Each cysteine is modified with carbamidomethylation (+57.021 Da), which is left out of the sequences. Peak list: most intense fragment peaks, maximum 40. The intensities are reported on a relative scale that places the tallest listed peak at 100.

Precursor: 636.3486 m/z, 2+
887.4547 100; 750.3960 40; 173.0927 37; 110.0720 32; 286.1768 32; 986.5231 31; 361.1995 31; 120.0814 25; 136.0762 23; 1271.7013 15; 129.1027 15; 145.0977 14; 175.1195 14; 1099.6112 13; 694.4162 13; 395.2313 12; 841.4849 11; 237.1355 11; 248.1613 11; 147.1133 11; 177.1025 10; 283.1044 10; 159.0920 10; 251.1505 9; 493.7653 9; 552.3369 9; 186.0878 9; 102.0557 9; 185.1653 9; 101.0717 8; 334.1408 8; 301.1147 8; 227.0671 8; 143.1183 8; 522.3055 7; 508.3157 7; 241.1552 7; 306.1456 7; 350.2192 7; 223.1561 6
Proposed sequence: TAIVHLFEWR
How sure: high
PTMs: none; Calculated monoisotopic mass: 1270.6822 Da; Mass error: +0.3 ppm; Matched intensity: 69%; Cleavages seen: 6 of 9; Measured neutral mass: 1270.683 Da
What each peak is: y6 at 887.4547, y5 at 750.3960, b2 at 173.0927, H immonium at 110.0720, b3 at 286.1768, y7 at 986.5231, y2 at 361.1995, F immonium at 120.0814, precursor at 1271.7013, a2 at 145.0977, y1 at 175.1195, y8 at 1099.6112, VH internal at 237.1355, W immonium at 159.0920, HL internal at 251.1505, y7++ at 493.7653, E immonium at 102.0557, b5 at 522.3055, IVH internal at 350.2192, HL-CO internal at 223.1561

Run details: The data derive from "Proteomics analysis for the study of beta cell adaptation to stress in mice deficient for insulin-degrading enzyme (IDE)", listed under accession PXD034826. Sample from Mus musculus. The protein sample was treated with trypsin for digestion. Instrument of acquisition: timsTOF. Fragments with a clear isotope pattern were recalculated as singly charged ions.